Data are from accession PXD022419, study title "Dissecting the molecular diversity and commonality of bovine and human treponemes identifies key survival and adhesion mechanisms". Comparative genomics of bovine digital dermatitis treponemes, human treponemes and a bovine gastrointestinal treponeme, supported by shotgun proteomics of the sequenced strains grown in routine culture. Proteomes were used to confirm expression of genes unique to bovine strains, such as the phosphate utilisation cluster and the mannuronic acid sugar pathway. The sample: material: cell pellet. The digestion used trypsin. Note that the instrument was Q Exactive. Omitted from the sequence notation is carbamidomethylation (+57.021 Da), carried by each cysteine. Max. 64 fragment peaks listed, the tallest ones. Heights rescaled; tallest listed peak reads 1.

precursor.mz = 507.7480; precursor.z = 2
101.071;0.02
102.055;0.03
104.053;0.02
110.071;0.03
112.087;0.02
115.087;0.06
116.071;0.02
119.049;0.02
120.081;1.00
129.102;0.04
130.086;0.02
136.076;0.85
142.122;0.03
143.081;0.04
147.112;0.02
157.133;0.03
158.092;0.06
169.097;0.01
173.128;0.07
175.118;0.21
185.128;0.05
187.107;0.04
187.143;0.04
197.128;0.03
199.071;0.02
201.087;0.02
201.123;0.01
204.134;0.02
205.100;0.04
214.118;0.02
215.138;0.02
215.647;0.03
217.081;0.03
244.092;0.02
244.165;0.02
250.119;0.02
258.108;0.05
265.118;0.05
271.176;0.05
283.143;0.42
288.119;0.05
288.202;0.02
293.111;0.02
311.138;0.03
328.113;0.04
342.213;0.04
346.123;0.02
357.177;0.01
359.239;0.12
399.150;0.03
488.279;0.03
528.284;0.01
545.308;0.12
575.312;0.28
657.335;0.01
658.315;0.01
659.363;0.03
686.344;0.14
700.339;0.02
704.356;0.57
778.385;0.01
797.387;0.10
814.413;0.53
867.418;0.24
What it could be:
  FYESEALR, 0.99
Formula: C46H67N11O15; Error: -0.4 ppm; Cleavages seen: 7 of 7; From protein: Flavodoxin-like domain-containing protein (HMPREF9195_01454, A0AA87NLP7); Position in protein: 193-200
Ion assignments: 120.08: immonium F, 136.08: immonium Y, 704.36: y6, 283.14: a2, 575.31: y5, 867.42: y7, 175.12: y1, 686.34: y6-H2O, 359.24: y3, 158.09: y1-NH3, 288.12: int. SEA, 185.13: int. AL, 271.18: y2-NH3, 265.12: int. YE-CO, 342.21: y3-NH3, 328.11: int. ESE-H2O, 217.08: int. ES, 311.14: b2, 488.28: y4, 157.13: int. AL-CO, 102.06: immonium E, 346.12: int. ESE, 288.20: y2, 112.09: immonium R-NH3, 293.11: int. YE, 201.09: int. EA, 199.07: int. ES-H2O